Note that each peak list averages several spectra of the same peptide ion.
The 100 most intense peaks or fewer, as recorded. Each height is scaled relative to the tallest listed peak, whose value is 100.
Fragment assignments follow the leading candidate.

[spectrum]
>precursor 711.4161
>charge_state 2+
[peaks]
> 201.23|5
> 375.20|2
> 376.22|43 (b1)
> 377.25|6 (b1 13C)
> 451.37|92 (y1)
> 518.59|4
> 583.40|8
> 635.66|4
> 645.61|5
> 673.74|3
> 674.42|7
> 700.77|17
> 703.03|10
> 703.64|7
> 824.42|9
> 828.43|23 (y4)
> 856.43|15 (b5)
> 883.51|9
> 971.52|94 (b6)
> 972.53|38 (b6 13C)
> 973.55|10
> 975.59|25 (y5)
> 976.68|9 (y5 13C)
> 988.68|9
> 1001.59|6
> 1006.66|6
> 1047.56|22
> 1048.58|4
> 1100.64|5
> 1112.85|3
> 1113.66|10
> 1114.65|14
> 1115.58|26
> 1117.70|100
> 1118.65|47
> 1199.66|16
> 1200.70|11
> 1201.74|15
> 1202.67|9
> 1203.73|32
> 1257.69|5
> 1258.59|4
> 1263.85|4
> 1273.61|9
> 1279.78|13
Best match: (+304.21)-AAFYVDK(+304.21) (95%)
Modifications: an iTRAQ 8-plex tag on the N-terminus and an iTRAQ 8-plex tag on K7
Molecular formula: C53[13C]14H104N14[15N]2O17
Calculated monoisotopic mass: 1420.8176 Da
Explained intensity: 42%
Bond coverage: 5 of 6

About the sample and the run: The sample analysed here came from Arabidopsis thaliana. Fragmentation used: CID. Fragment m/z values are accurate only to about 0.5.